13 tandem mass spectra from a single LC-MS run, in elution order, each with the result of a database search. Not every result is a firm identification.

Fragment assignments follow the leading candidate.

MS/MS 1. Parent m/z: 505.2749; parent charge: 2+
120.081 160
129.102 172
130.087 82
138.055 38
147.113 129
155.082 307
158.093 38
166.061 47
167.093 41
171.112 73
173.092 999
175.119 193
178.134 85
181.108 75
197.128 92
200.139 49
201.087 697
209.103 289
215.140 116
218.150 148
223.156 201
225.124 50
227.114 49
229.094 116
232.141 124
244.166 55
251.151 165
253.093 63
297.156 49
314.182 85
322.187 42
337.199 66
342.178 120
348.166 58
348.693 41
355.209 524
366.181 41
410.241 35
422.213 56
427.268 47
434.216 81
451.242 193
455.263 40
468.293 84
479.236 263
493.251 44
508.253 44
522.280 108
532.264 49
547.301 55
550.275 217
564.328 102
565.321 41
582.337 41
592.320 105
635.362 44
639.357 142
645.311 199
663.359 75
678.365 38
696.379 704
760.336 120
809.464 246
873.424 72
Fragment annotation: y1 +K at 147.113, y2 +A at 218.150, y3 +H at 355.209, y4 +I at 468.293, y5 +N at 582.337, y6 +G at 639.357, y7 +G at 696.379, y7++ at 348.693, y8 +L at 809.464, b2 +AE at 201.087, y1-H2O at 129.102, y1-NH3 at 130.087, y2-H2O at 200.139, y3-H2O at 337.199, a2 at 173.092, internal LG at 171.112, internal HA-CO at 181.108, internal HA at 209.103, internal GGN at 229.094, internal IHA at 322.187, internal LGGN at 342.178, internal GNIH at 422.213
Top candidate: AELGGNIHAK (firm, 99%)
Further peaks fit a co-eluting peptide: HLDHFADR (2+), giving y1 at 175.119, b2 at 251.151, y4 at 508.253, y5 at 645.311, y6 at 760.336, y7 at 873.424

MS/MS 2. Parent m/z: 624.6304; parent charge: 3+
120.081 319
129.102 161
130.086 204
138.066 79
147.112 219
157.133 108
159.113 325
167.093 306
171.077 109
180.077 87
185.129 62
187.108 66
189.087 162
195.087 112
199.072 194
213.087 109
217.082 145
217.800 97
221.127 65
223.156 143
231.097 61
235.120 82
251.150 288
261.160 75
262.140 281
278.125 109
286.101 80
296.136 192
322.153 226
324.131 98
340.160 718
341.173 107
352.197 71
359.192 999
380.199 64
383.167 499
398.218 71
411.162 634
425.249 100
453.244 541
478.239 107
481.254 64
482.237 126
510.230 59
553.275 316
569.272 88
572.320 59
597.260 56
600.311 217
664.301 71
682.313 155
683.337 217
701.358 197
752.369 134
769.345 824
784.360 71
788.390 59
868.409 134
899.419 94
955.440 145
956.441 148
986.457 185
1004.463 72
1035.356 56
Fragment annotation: y1 +K at 147.112, y2 +D at 262.140, y3 +P at 359.192, y5 +GH at 553.275, y6 +E at 682.313, y7 +S at 769.345, y8 +V at 868.409, y9 +S at 955.440, b3 +TTH at 340.160, b4 +L at 453.244, b5 +F at 600.311, b6 +T at 701.358, b7 +S at 788.390, b9 +ES at 1004.463, y1-H2O at 129.102, y1-NH3 at 130.086, y4-H2O at 478.239, y6-H2O at 664.301, b3-H2O at 322.153, b8-H2O at 899.419, b9-H2O at 986.457, a4 at 425.249, a5 at 572.320, internal SV-CO at 159.113, internal GH-CO at 167.093, internal TS-H2O at 171.077, internal SV at 187.108, internal TS at 189.087, internal GH at 195.087, internal SE-H2O at 199.072, internal PD at 213.087, internal SE at 217.082, internal HL-CO at 223.156, internal HP at 235.120, internal HL at 251.150, internal LF at 261.160, internal EGH at 324.131, internal THL at 352.197, internal HLF at 398.218, internal SEGH at 411.162, imm(F) at 120.081, y9 13C at 956.441
Top candidate: TTHLFTSESVSEGHPDK (firm, 99%)

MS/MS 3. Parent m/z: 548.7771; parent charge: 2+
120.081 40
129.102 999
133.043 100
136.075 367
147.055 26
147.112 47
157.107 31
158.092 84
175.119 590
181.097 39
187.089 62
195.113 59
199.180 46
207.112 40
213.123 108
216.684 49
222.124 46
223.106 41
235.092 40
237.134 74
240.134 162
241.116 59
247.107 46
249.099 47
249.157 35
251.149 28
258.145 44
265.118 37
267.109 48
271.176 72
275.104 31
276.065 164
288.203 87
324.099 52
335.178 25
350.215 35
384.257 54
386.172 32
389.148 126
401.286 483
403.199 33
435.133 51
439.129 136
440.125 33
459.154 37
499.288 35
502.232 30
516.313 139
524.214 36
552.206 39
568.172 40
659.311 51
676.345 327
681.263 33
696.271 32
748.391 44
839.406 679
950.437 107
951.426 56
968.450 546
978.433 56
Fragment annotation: y1 +R at 175.119, y2 +L at 288.203, y3 +L at 401.286, y4 +D at 516.313, y5 +C[Carbamidomethyl] at 676.345, y6 +Y at 839.406, y7 +E at 968.450, b2 +KE at 258.145, b5 +YC[Carbamidomethyl]D at 696.271, y1-H2O at 157.107, y1-NH3 at 158.092, y2-NH3 at 271.176, y3-NH3 at 384.257, y4-NH3 at 499.288, y5-NH3 at 659.311, y7-H2O at 950.437, y7-NH3 at 951.426, b2-H2O at 240.134, b2-NH3 at 241.116, b3-H2O at 403.199, internal C[Carbamidomethyl]D at 276.065, internal YC[Carbamidomethyl] at 324.099, internal C[Carbamidomethyl]DL at 389.148, internal YC[Carbamidomethyl]D at 439.129, internal C[Carbamidomethyl]DLL at 502.232, internal EYC[Carbamidomethyl]D at 568.172, imm(C(cam)) at 133.043, imm(Y) at 136.075
Top candidate: KEYC[Carbamidomethyl]DLLR (firm, 99%)

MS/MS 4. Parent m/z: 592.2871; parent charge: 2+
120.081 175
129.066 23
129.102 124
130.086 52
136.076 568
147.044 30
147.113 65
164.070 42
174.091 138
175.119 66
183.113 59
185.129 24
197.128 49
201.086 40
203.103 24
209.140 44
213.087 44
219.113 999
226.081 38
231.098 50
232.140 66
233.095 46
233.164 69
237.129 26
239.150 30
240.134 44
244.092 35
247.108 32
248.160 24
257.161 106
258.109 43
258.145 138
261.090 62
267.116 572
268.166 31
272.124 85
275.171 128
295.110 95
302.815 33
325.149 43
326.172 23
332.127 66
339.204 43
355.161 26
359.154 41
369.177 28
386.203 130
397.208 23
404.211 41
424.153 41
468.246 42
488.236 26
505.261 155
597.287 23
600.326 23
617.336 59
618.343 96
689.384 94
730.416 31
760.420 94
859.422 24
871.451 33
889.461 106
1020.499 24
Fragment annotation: y1 +K at 147.113, y2 +Q at 275.171, y3 +E at 404.211, y4 +T at 505.261, y5 +L at 618.343, y6 +A at 689.384, y7 +A at 760.420, y8 +E at 889.461, y9 +M at 1020.499, b2 +YM at 295.110, b3 +E at 424.153, y1-H2O at 129.102, y1-NH3 at 130.086, y2-H2O at 257.161, y2-NH3 at 258.145, y3-H2O at 386.203, y4-NH3 at 488.236, y8-H2O at 871.451, a2 at 267.116, internal AL at 185.129, internal EA at 201.086, internal TE-CO at 203.103, internal TE-H2O at 213.087, internal TE at 231.098, internal ME-CO at 233.095, internal EQ at 258.109, internal ME at 261.090, internal EAA at 272.124, internal MEA at 332.127, internal TEQ at 359.154, imm(Y) at 136.076
Top candidate: YMEAALTEQK (firm, 99%)

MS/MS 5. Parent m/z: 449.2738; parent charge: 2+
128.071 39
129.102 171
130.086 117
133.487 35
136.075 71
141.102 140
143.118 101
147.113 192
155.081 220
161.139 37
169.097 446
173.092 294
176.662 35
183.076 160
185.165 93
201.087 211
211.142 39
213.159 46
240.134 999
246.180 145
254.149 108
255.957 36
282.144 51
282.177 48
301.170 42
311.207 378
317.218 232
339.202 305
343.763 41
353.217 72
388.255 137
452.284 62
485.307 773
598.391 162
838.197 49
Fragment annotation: y1 +K at 147.113, y2 +V at 246.180, y3 +A at 317.218, y4 +A at 388.255, y5 +P at 485.307, y6 +L at 598.391, b2 +EA at 201.087, y1-H2O at 129.102, y1-NH3 at 130.086, b2-H2O at 183.076, b3-H2O at 282.144, a2 at 173.092, internal PA-CO at 141.102, internal PA at 169.097, internal VL-CO at 185.165, internal LP at 211.142, internal VL at 213.159, internal PAA at 240.134, internal PAAV at 339.202, internal LPAA at 353.217
Top candidate: EAVLPAAVK (firm, 99%)

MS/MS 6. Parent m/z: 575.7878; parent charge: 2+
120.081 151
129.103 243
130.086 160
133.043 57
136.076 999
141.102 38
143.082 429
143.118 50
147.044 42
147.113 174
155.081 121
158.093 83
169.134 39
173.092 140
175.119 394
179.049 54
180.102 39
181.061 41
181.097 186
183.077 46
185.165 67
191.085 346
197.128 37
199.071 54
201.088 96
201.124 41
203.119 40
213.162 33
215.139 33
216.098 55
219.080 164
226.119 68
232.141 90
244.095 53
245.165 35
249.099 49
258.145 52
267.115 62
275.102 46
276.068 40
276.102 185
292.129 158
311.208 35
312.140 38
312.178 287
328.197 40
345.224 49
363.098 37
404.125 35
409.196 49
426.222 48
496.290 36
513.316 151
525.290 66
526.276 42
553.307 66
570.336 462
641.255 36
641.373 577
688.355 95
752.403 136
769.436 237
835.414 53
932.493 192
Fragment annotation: y1 +R at 175.119, y3 +GI at 345.224, y5 +PA at 513.316, y6 +G at 570.336, y7 +A at 641.373, y8 +Q at 769.436, y9 +Y at 932.493, b2 +SM at 219.080, y1-NH3 at 158.093, y3-NH3 at 328.197, y5-NH3 at 496.290, y6-NH3 at 553.307, y8-NH3 at 752.403, a2 at 191.085, internal GP at 155.081, internal AGP at 226.119, internal YQ at 292.129, imm(Y) at 136.076
Top candidate: SMYQAGPAGIR (firm, 99%)

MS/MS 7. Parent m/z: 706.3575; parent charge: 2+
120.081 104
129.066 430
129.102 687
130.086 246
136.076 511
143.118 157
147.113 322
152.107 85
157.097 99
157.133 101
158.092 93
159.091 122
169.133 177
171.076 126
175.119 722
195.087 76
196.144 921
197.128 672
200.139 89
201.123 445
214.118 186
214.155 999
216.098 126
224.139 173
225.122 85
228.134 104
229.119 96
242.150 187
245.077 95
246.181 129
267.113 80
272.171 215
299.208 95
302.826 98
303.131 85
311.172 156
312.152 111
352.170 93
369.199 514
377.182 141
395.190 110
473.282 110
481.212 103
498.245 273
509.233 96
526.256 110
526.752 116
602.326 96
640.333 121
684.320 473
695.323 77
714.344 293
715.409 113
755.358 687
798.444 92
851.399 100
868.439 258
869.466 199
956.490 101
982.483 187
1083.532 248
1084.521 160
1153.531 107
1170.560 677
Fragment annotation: y1 +R at 175.119, y3 +GH at 369.199, y4 +E at 498.245, y5 +W at 684.320, y6 +A at 755.358, y7 +L at 868.439, y8 +N at 982.483, y9 +T at 1083.532, y10 +S at 1170.560, b2 +QI at 242.150, y1-NH3 at 158.092, y3-NH3 at 352.170, y4-NH3 at 481.212, y10-NH3 at 1153.531, b2-H2O at 224.139, b2-NH3 at 225.122, b3-H2O at 311.172, b3-NH3 at 312.152, b5-H2O at 526.256, b6-NH3 at 640.333, a2 at 214.155, internal GH at 195.087, internal NL-CO at 200.139, internal IS at 201.123, internal TN at 216.098, internal NL at 228.134, internal STN at 303.131, imm(W) at 159.091
Top candidate: QISTNLAWEGHR (firm, 99%)

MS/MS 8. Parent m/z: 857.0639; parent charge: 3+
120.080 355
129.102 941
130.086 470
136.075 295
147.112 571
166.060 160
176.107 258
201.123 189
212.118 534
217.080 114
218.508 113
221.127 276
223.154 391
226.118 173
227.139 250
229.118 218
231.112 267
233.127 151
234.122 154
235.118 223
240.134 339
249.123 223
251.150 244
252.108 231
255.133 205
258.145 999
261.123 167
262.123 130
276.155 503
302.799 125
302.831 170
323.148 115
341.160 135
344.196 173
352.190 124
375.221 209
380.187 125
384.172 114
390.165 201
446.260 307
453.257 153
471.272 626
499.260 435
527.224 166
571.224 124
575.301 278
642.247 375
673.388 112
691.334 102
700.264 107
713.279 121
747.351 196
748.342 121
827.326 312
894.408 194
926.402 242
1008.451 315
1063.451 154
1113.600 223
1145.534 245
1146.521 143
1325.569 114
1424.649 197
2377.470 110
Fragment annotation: y1 +K at 147.112, y2 +E at 276.155, y3 +V at 375.221, y4 +A at 446.260, y5 +E at 575.301, y7 +GD at 747.351, y8 +F at 894.408, y9 +N at 1008.451, y10 +H at 1145.534, b2 +FT at 249.123, b4 +LH at 499.260, b11 at 1325.569, b12 +V at 1424.649, y1-H2O at 129.102, y1-NH3 at 130.086, y2-H2O at 258.145, b2-H2O at 231.112, b3-H2O at 344.196, a2 at 221.127, a4 at 471.272, internal VE-CO at 201.123, internal LH-CO at 223.154, internal VE at 229.118, internal PY-CO at 233.127, internal HP at 235.118, internal LH at 251.150, internal HN at 252.108, internal PY at 261.123, internal PYE at 390.165, internal HPYE at 527.224, internal PYEHD at 642.247, imm(F) at 120.080, imm(Y) at 136.075
Top candidate: FTLHPYEHDANVHNFGDEAVEK (firm, 99%)

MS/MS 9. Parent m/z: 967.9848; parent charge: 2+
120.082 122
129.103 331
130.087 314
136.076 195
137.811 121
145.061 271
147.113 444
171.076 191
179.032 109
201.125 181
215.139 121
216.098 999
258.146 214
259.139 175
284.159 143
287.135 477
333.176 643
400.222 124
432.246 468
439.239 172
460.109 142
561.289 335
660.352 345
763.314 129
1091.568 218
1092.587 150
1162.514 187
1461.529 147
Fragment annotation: y1 +K at 147.113, y3 +GE at 333.176, y4 +V at 432.246, y5 +E at 561.289, y6 +V at 660.352, y10 at 1091.568, b2 +SG at 145.061, b3 +A at 216.098, b4 +A at 287.135, b5 +L at 400.222, b12 at 1162.514, y1-H2O at 129.103, y1-NH3 at 130.087, y2-H2O at 258.146, a4 at 259.139, imm(F) at 120.082, imm(Y) at 136.076
Top candidate: SGAALGYSHGFNIVEVGEK (firm, 99%)

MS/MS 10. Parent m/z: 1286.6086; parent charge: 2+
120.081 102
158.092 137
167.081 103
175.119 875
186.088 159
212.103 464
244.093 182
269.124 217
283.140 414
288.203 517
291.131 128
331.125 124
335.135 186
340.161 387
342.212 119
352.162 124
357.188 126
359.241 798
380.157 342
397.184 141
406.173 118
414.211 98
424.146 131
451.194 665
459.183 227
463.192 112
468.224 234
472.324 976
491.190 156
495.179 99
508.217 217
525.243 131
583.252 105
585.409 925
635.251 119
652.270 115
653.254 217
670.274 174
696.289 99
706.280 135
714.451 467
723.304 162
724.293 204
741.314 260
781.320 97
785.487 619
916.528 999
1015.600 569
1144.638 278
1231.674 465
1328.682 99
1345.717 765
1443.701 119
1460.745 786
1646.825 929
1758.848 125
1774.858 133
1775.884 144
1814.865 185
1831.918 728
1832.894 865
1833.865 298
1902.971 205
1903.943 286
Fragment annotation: y1 +R at 175.119, y2 +L at 288.203, y3 +A at 359.241, y4 +L at 472.324, y5 +I at 585.409, y6 +E at 714.451, y7 +A at 785.487, y8 +M at 916.528, y9 +V at 1015.600, y10 +E at 1144.638, y11 +S at 1231.674, y12 +N at 1345.717, y13 +D at 1460.745, y14 +W at 1646.825, y15 +Q at 1774.858, y16 +G at 1831.918, b5 at 459.183, b7 +PN at 670.274, b8 +A at 741.314, y1-NH3 at 158.092, y3-NH3 at 342.212, y12-NH3 at 1328.682, y13-NH3 at 1443.701, y16-NH3 at 1814.865, b7-H2O at 652.270, b7-NH3 at 653.254, b8-H2O at 723.304, b8-NH3 at 724.293, b9-NH3 at 781.320, internal QG at 186.088, internal PN at 212.103, internal DQ at 244.093, internal GPN at 269.124, internal QGP at 283.140, internal SDQ at 331.125, internal GPNA at 340.161, internal QGPN at 397.184, internal PNAGQ at 468.224
Top candidate: ASDQGPNAGQWDNSEVMAEILALR (firm, 98%)

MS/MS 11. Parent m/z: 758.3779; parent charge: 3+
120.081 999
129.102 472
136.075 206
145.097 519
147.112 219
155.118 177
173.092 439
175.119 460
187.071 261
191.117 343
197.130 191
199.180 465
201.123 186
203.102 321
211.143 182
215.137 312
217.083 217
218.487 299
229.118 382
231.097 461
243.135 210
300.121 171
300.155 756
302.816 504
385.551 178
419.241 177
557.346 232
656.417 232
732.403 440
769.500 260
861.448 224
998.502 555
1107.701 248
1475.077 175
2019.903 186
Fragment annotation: y1 +R at 175.119, y3 +ML at 419.241, y6 +LAE at 732.403, y7 +E at 861.448, y8 +H at 998.502, b2 +AD at 187.071, b3 +L at 300.155
Top candidate: ADLIIDTSEMSVHELAEMLR (good, 90%)

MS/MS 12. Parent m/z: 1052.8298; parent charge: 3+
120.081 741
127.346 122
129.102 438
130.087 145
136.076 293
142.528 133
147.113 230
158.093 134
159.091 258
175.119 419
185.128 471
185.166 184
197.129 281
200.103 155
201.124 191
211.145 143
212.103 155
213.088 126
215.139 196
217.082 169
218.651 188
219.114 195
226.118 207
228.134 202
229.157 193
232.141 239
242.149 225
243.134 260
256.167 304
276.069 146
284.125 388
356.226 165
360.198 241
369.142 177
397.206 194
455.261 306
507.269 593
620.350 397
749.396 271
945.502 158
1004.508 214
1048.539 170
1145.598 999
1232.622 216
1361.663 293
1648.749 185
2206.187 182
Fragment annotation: y1 +R at 175.119, y2 +G at 232.141, y3 +Q at 360.198, y4 +F at 507.269, y5 +L at 620.350, y6 +E at 749.396, y9 +GEI at 1048.539, y10 +P at 1145.598, y11 +S at 1232.622, y12 +E at 1361.663, y15 +GTE at 1648.749, b2 +AL at 185.128, b3 +A at 256.167, b6 +AGA at 455.261, y1-NH3 at 158.093, internal AAG at 200.103, internal EI-CO at 215.139, internal ES at 217.082, internal FA at 219.114, internal EI at 243.134, internal PGE at 284.125, internal PGEI at 397.206, imm(F) at 120.081
Top candidate: ALAAGAAC[Carbamidomethyl]VMVGSMFAGTEESPGEIELFQGR (good, 90%)

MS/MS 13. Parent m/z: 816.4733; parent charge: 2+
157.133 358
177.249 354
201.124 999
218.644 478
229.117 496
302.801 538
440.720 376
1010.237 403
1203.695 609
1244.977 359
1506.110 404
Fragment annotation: y11 at 1203.695, b2 +EV at 229.117, a2 at 201.124
Top candidate: EVISPLSLVITAFSR (tentative, 60%); something unlisted (tentative, 40%)

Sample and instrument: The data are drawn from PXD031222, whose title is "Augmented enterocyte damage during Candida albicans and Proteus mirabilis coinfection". The study's record names Candida albicans and Proteus mirabilis HI4320. Recorded for this sample: strain: HI4320; medium: KBM cell culture medium; treatment: none (unconditioned medium); time: 5 h. The protease used was trypsin. The data come from Q Exactive HF.